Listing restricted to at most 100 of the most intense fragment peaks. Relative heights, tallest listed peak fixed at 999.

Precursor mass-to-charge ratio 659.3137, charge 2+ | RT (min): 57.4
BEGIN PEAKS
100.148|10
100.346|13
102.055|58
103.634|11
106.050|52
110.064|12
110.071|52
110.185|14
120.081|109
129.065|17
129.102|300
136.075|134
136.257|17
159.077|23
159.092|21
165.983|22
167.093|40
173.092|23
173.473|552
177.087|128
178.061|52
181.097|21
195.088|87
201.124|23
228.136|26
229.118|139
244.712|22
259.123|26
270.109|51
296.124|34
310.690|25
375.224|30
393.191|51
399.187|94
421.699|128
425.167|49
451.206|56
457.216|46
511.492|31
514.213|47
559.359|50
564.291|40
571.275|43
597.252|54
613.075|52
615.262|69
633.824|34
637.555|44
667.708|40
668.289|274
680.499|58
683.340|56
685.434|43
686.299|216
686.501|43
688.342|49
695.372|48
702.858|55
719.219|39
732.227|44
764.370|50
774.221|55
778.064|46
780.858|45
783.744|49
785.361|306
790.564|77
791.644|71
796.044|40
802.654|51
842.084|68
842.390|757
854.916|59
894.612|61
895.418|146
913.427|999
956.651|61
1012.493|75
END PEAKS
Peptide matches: {"DPTEATAVGAVEAS": "99%"}
Calculated mass: 1316.6096 Da
Share of listed intensity explained: 52%
Backbone bonds with an ion: 9 of 13
Organism: Homo sapiens
Observed mass: 1316.613 Da
Stretches of unproven order: D1-A5
Peaks accounted for:
102.055,immonium E
106.050,y1
129.065,internal GA
159.077,y2-H2O
173.092,internal AT
177.087,y2
201.124,internal VE-CO
228.136,internal AVG
229.118,internal VE
296.124,b3-H2O
399.187,internal PTEA
425.167,b4-H2O
514.213,b5
571.275,internal PTEATA
597.252,b6-H2O
615.262,b6
668.289,b7-H2O
686.299,b7
785.361,b8
842.390,b9
895.418,b10-H2O
913.427,b10
1012.493,b11

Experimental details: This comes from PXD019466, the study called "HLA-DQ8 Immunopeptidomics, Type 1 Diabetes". Sample species: Homo sapiens. Recorded for this sample: material: B lymphoblastoid cells (EBV-transformed), HLA-DQ8 immunopurified peptides; extract: anti-HLA-DQ immunoaffinity, acid elution. No protease step here; the peptides were measured undigested. Spectra from Orbitrap Fusion.